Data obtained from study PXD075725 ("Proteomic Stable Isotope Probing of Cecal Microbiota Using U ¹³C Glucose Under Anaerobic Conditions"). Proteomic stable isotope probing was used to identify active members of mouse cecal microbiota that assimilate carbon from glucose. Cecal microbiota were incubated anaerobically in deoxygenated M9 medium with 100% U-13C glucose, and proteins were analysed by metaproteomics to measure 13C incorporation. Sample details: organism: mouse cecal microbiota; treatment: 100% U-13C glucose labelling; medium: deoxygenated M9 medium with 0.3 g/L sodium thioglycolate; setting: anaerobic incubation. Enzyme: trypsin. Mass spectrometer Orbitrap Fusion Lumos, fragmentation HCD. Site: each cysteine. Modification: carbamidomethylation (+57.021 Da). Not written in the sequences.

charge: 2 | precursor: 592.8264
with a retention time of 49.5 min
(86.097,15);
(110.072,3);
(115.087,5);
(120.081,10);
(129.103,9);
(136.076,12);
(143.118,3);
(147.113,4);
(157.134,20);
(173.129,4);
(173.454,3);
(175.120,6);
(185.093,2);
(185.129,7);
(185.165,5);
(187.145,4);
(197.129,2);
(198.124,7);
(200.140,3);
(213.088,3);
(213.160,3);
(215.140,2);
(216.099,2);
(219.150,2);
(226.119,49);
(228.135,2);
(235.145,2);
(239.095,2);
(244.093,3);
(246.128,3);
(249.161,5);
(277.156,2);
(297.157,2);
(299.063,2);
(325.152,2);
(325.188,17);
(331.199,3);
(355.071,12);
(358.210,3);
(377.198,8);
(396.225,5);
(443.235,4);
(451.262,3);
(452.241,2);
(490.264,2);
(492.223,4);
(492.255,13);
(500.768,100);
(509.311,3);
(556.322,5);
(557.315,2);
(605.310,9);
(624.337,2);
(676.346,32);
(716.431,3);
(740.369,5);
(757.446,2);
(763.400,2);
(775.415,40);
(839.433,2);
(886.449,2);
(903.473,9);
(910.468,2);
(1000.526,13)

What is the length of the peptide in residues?
Its length is 11 residues.

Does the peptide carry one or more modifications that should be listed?
None.

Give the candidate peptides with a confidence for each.
ALPQVALDAMR
ID confidence: high

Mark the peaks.
* 175.120 = y(1)
* 377.198 = y(3)
* 492.223 = y(4)
* 605.310 = y(5)
* 676.346 = y(6)
* 775.415 = y(7)
* 903.473 = y(8)
* 452.241 = y(8)++
* 1000.526 = y(9)
* 500.768 = y(9)++
* 557.315 = y(10)++
* 185.129 = b(2)
* 509.311 = b(5)
* 886.449 = y(8)-NH3
* 443.235 = y(8)-H2O++
* 492.255 = y(9)-NH3++
* 157.134 = a(2)
* 198.124 = int. PQ-CO
* 200.140 = int. QV-CO
* 226.119 = int. PQ
* 228.135 = int. QV
* 325.188 = int. PQV
* 396.225 = int. PQVA
* 624.337 = int. PQVALD
* 86.097 = immonium L/I

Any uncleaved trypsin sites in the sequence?
Count: 0.

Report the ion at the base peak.
The identity of the m/z 500.768 peak is y(9)++: the last 9 residues (PQVALDAMR), charge 2+.